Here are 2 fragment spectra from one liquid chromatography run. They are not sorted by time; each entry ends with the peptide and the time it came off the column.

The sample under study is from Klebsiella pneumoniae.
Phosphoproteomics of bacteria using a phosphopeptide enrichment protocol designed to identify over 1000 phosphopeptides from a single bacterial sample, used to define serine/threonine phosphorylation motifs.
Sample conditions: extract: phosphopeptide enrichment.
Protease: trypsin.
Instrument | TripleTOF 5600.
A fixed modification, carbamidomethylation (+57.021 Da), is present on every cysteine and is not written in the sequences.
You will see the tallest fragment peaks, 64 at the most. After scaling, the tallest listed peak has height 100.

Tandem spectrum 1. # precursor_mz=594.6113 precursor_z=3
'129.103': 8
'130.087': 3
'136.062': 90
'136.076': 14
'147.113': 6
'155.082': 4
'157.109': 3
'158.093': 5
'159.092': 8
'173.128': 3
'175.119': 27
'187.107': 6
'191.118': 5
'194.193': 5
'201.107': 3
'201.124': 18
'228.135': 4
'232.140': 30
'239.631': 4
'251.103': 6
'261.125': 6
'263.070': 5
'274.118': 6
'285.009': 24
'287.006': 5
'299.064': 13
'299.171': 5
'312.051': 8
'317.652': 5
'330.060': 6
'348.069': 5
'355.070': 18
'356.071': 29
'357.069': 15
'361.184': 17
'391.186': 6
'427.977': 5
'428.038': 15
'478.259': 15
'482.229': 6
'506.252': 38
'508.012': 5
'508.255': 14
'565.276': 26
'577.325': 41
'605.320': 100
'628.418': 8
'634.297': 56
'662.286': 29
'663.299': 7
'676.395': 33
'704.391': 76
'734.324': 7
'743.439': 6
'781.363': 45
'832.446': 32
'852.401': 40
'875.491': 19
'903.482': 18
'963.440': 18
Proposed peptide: RWYVVQAFS[Phospho]GFEGR - 99%
Ion assignments:
'129.103': 8 ?
'130.087': 3 ?
'136.062': 90 ?
'136.076': 14 imm(Y)
'147.113': 6 ?
'155.082': 4 ?
'157.109': 3 y1-H2O
'158.093': 5 y1-NH3
'159.092': 8 imm(W)
'173.128': 3 ?
'175.119': 27 y1
'187.107': 6 ?
'191.118': 5 ?
'194.193': 5 ?
'201.107': 3 ?
'201.124': 18 ?
'228.135': 4 int. VQ
'232.140': 30 y2
'239.631': 4 ?
'251.103': 6 ?
'261.125': 6 ?
'263.070': 5 ?
'274.118': 6 ?
'285.009': 24 ?
'287.006': 5 ?
'299.064': 13 ?
'299.171': 5 int. VQA
'312.051': 8 ?
'317.652': 5 y6-H3PO4^2
'330.060': 6 ?
'348.069': 5 ?
'355.070': 18 ?
'356.071': 29 ?
'357.069': 15 ?
'361.184': 17 y3
'391.186': 6 y7-H3PO4^2
'427.977': 5 ?
'428.038': 15 ?
'478.259': 15 a3
'482.229': 6 ?
'506.252': 38 b3
'508.012': 5 ?
'508.255': 14 y4
'565.276': 26 y5
'577.325': 41 a4
'605.320': 100 b4
'628.418': 8 ?
'634.297': 56 y6-H3PO4
'662.286': 29 ?
'663.299': 7 ?
'676.395': 33 a5
'704.391': 76 b5
'734.324': 7 ?
'743.439': 6 ?
'781.363': 45 y7-H3PO4
'832.446': 32 b6
'852.401': 40 y8-H3PO4
'875.491': 19 a7
'903.482': 18 b7
'963.440': 18 ?
Elution time: 61.8 minutes

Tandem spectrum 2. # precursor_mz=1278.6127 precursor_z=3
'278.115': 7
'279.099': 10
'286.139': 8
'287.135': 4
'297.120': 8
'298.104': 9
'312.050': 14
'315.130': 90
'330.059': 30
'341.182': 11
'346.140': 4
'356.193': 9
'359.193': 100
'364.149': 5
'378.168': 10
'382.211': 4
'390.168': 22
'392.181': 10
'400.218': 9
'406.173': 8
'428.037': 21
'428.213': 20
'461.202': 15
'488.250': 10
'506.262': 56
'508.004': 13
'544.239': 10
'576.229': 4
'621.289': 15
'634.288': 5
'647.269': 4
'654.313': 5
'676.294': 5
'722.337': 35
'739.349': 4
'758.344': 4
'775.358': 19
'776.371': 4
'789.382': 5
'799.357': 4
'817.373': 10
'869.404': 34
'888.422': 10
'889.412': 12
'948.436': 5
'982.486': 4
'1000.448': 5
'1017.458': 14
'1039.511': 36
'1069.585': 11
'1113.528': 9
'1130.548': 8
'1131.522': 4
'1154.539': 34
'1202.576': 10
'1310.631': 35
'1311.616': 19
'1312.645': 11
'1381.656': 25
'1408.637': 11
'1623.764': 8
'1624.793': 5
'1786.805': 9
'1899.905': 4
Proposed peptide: ADQLPEYATNVNQLYDVLYNQAGVDGLFTDFPDK - 99%
Ion assignments:
'278.115': 7 int. YN
'279.099': 10 int. YD
'286.139': 8 int. DGL
'287.135': 4 a3
'297.120': 8 b3-H2O
'298.104': 9 b3-NH3
'312.050': 14 ?
'315.130': 90 b3
'330.059': 30 ?
'341.182': 11 y3-H2O
'346.140': 4 int. EYA-H2O
'356.193': 9 int. NQL
'359.193': 100 y3
'364.149': 5 int. EYA
'378.168': 10 int. YDV
'382.211': 4 ?
'390.168': 22 int. PEY
'392.181': 10 int. LYD
'400.218': 9 a4
'406.173': 8 int. YNQ
'428.037': 21 ?
'428.213': 20 b4
'461.202': 15 int. PEYA
'488.250': 10 y4-H2O
'506.262': 56 y4
'508.004': 13 ?
'544.239': 10 ?
'576.229': 4 ?
'621.289': 15 y5
'634.288': 5 ?
'647.269': 4 ?
'654.313': 5 b6
'676.294': 5 int. PEYATN
'722.337': 35 y6
'739.349': 4 ?
'758.344': 4 ?
'775.358': 19 ?
'776.371': 4 ?
'789.382': 5 a7
'799.357': 4 b7-H2O
'817.373': 10 b7
'869.404': 34 y7
'888.422': 10 ?
'889.412': 12 ?
'948.436': 5 ?
'982.486': 4 y8
'1000.448': 5 ?
'1017.458': 14 ?
'1039.511': 36 y9
'1069.585': 11 ?
'1113.528': 9 ?
'1130.548': 8 ?
'1131.522': 4 ?
'1154.539': 34 y10
'1202.576': 10 b11
'1310.631': 35 y12
'1311.616': 19 ?
'1312.645': 11 ?
'1381.656': 25 y13
'1408.637': 11 ?
'1623.764': 8 y15
'1624.793': 5 ?
'1786.805': 9 ?
'1899.905': 4 y17
Elution time: 81.5 minutes